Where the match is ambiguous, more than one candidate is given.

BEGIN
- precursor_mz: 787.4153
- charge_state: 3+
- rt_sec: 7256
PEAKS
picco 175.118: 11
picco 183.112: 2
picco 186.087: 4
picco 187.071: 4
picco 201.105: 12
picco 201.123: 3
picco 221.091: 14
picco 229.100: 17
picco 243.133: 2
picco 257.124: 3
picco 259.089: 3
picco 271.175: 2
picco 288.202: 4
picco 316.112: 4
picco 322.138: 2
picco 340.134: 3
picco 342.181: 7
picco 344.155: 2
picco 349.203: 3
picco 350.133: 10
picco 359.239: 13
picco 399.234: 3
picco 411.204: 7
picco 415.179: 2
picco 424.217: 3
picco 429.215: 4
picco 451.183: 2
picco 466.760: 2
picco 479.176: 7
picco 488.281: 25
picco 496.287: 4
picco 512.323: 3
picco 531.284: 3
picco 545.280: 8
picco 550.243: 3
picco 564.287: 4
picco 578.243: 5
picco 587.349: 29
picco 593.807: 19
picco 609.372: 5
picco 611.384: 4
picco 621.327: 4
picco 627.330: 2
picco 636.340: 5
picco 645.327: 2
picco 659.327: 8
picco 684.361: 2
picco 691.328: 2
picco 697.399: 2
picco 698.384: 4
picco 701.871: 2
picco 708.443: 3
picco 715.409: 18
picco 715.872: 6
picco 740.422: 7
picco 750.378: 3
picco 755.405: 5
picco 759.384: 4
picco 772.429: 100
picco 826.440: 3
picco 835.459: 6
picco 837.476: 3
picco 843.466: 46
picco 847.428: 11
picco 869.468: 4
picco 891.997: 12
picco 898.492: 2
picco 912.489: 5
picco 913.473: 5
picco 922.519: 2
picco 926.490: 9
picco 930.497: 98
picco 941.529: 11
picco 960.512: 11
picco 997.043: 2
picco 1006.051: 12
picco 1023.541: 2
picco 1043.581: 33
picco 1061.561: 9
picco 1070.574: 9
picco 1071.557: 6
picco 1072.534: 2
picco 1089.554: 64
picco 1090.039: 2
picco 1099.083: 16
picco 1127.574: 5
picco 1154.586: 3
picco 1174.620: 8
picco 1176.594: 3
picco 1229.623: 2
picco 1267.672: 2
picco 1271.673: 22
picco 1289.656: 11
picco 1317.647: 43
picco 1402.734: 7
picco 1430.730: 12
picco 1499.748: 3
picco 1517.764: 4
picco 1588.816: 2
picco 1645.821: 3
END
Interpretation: YGEEVLRIEPMLSAGQVEALR, high, 99%
PTMs: none; Calculated mass: 2359.2206 Da; Precursor mass error: +1.5 ppm; Explained intensity: 90%; Cleavages seen: 20 of 20; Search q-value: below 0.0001; Neutral mass: 2359.224 Da; Order not shown by the fragments: none
Annotated peaks:
175.118 → y1 +R
288.202 → y2 +L
359.239 → y3 +A
488.281 → y4 +E
587.349 → y5 +V
715.409 → y6 +Q
772.429 → y7 +G
843.466 → y8 +A
930.497 → y9 +S
1043.581 → y10 +L
1174.620 → y11 +M
1271.673 → y12 +P
636.340 → y12 2+
835.459 → y15 2+ +RIE
891.997 → y16 2+ +L
941.529 → y17 2+ +V
1006.051 → y18 2+ +E
1070.574 → y19 2+ +E
1099.083 → y20 2+ +G
221.091 → b2 +YG
350.133 → b3 +E
479.176 → b4 +E
578.243 → b5 +V
691.328 → b6 +L
847.428 → b7 +R
424.217 → b7 2+
960.512 → b8 +I
1089.554 → b9 +E
545.280 → b9 2+
593.807 → b10 2+ +P
1317.647 → b11 +M
659.327 → b11 2+
1430.730 → b12 +L
715.872 → b12 2+
1517.764 → b13 +S
759.384 → b13 2+
1645.821 → b15 +AG
271.175 → y2-NH3
697.399 → y6-H2O
698.384 → y6-NH3
349.203 → y6-H2O 2+
755.405 → y7-NH3
826.440 → y8-NH3
912.489 → y9-H2O
913.473 → y9-NH3
627.330 → y12-H2O 2+
997.043 → y18-H2O 2+
1061.561 → y19-H2O 2+
1072.534 → b9-NH3
1499.748 → b13-H2O
750.378 → b13-H2O 2+
322.138 → a3
451.183 → a4
1289.656 → a11
1402.734 → a12
183.112 → int LS-H2O
186.087 → int GQ
187.071 → int GE
201.105 → int PM-CO
201.123 → int LS
229.100 → int PM
243.133 → int IE
257.124 → int AGQ
259.089 → int EE
316.112 → int GEE
342.181 → int PML
344.155 → int SAGQ
399.234 → int RIE
415.179 → int GEEV
429.215 → int PMLS
496.287 → int RIEP

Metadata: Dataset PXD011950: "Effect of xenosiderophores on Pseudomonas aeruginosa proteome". Source species: Pseudomonas aeruginosa PAO1. Sample details: strain: PAO1; material: cell lysate; medium: iron-starvation medium. The peptides come from proteins digested with trypsin. Mass spectrometer used: Q Exactive.